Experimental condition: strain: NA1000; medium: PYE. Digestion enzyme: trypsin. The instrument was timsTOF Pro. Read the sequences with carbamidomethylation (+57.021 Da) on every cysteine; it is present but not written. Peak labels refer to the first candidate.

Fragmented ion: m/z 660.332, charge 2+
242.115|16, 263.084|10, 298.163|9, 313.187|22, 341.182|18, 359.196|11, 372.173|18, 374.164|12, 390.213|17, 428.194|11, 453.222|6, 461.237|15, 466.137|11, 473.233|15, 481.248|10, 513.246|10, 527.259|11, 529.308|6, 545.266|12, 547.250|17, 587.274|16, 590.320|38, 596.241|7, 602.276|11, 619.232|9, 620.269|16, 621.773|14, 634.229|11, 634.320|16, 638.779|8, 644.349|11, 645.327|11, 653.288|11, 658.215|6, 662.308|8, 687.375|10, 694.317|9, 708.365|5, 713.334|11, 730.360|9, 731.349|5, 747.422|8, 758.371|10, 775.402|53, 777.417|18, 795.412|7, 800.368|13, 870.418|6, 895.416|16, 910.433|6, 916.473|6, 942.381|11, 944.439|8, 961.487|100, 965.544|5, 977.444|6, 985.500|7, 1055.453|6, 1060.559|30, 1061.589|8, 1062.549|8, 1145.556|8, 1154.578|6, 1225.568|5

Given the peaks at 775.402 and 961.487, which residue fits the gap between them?
The gap is 186.085, which matches tryptophan (W), residue mass 186.079.

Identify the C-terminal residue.
Arginine [R].

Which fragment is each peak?
* 242.115 = b3-18
* 341.182 = b4-18
* 359.196 = b4
* 390.213 = y3
* 481.248 = y8^2
* 527.259 = b5-18
* 545.266 = b5
* 590.320 = y5
* 644.349 = y6-17
* 713.334 = b7-17
* 730.360 = b7
* 758.371 = y7-17
* 775.402 = y7
* 800.368 = b8-17
* 961.487 = y8
* 1060.559 = y9
* 1145.556 = b11

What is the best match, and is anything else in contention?
SATVWNASLNTR, probability 90%